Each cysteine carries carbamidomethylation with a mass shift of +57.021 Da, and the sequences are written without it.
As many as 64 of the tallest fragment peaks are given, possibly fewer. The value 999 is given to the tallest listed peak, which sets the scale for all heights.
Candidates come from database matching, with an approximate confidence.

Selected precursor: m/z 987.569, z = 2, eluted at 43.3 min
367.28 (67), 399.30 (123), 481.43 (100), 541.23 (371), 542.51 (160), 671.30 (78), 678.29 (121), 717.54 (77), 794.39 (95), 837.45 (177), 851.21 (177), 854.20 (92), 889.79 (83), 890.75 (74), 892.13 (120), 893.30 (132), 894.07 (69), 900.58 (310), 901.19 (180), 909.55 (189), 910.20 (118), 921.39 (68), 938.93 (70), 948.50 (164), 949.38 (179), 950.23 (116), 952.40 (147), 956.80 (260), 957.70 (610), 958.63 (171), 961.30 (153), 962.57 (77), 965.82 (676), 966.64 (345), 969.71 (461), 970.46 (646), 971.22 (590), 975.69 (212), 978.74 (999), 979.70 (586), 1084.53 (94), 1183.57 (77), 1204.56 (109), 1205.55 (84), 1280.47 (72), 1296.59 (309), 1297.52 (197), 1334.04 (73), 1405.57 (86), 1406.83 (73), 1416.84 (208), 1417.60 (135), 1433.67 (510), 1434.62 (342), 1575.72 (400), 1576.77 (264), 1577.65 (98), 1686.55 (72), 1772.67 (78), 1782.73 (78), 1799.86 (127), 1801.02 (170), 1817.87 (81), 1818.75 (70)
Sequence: RLEGTNVTVNVLHPGIVR
Certainty: 99%
Formula: C86H148N28O25
Measured neutral mass: 1973.123 Da
Residues whose order the peaks leave open: L2-E3, G4-N6, T8-V9, P14-G15, I16-V17
Fragment ions:
ion	m/z
y5	541.23
y6 +H	678.29
y11	1204.56
y15	1575.72
y17 +LE	1817.87
y17(2+)	909.55
b3 +RLE	399.30
b6 +GTN	671.30
b9 +VTV	970.46
b10 +N	1084.53
b11 +V	1183.57
b12 +L	1296.59
b13 +H	1433.67
b13(2+)	717.54
b15(2+) +PG	794.39
b17 +IV	1799.86
b8-NH3	854.20
b9-H2O	952.40
b17(2+) or y17-H2O(2+)	900.58
prec-H2O(2+)	978.74
y11 13C	1205.55
b12 13C	1297.52
b13 13C	1434.62
y15 13C	1576.77
y17 13C	1818.75

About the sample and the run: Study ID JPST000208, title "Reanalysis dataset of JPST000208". The biological source of the sample is Homo sapiens. Experimental condition: material: cultured cells; health: colorectal cancer; mixed cell lines: SW480 (non-metastatic) and SW620 (metastatic). Proteins were digested with trypsin. The mass spectrometer was LTQ Orbitrap Velos. MS2 resolution: low (0.5 m/z tolerance).